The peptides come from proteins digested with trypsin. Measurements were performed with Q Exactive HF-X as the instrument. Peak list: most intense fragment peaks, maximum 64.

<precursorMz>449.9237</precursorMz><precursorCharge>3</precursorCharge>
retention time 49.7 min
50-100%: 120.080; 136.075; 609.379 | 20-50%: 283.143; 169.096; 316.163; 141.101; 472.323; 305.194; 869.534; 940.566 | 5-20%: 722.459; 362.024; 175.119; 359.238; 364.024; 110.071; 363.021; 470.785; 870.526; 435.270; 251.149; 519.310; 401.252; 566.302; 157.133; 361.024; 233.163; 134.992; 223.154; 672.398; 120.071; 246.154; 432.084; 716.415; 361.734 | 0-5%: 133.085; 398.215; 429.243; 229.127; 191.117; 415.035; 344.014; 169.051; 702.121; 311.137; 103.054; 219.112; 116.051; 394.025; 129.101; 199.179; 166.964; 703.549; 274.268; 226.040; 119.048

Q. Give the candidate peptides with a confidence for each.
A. FYPAFIHILAR
Estimated confidence: very high, 99%
Other contenders: none close

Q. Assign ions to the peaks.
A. F immonium (120.080) | Y immonium (136.075) | y(5)+ (609.379) | a(2)+ (283.143) | internal PA (169.096) | internal PAF (316.163) | internal PA-CO (141.101) | y(4)+ (472.323) | y(5)++ (305.194) | y(7)+ (869.534) | y(8)+ (940.566) | y(6)+ (722.459) | y(1)+ (175.119) | y(3)+ (359.238) | H immonium (110.071) | y(8)++ (470.785) | y(7)++ (435.270) | internal IH (251.149) | y(9)++ (519.310) | internal PAFIH (566.302) | internal IH-CO (223.154) | y(2)+ (246.154) | y(6)++ (361.734) | internal FIH (398.215) | y(2)-NH3+ (229.127) | internal AF-CO (191.117) | b(2)+ (311.137) | internal AF (219.112)

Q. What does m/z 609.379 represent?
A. It is y(5)+ at m/z 609.379: the last 5 residues (HILAR), charge 1+.

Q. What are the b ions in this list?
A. b2.